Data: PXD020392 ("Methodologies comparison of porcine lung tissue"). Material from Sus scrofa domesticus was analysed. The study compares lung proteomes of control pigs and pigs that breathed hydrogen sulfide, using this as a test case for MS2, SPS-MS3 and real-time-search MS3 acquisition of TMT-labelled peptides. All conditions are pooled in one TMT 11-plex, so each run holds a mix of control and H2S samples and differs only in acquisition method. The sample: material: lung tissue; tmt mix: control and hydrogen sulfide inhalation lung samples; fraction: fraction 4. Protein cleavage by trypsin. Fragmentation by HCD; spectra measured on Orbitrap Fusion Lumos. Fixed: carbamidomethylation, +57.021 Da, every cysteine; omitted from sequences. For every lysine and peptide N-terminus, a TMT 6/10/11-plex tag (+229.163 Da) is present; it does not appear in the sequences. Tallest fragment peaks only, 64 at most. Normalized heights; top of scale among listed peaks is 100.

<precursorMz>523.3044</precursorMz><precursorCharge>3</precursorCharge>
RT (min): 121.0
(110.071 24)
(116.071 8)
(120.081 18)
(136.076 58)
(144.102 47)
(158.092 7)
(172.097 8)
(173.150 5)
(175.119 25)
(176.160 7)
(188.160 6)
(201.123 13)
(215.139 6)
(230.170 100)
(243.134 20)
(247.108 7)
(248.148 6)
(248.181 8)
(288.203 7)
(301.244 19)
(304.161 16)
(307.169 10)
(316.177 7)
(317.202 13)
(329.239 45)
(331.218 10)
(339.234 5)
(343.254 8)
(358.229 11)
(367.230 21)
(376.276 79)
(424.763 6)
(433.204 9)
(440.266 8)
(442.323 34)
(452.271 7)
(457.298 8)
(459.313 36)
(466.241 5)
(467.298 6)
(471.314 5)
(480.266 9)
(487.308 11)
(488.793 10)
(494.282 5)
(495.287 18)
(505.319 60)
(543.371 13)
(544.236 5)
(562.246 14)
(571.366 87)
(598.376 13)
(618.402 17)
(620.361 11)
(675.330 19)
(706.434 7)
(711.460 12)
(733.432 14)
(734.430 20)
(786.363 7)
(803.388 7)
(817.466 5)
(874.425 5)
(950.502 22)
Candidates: {"VIEYTDLEK": 0.99}
Formula: C66[13C]8H120N12[15N]2O22; Precursor mass error: +0.2 ppm; Matched intensity: 54%; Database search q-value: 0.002; Observed mass: 1566.891 Da; Order not shown by the fragments: none
What each peak is: intact tag = 230.170, b3+ = 571.366, y1+ = 376.276, y2+ = 505.319, imm. Y = 136.076, b1+ = 329.239, b2+ = 442.323, b6+ = 950.502, internal-IE = 243.134, b4+ = 734.430, a1+ = 301.244, y3+ = 618.402, y4+ = 733.432, a3+ = 543.371, y2-H2O+ = 487.308, a4+ = 706.434, internal-IE-CO = 215.139, b5-H2O+ = 817.466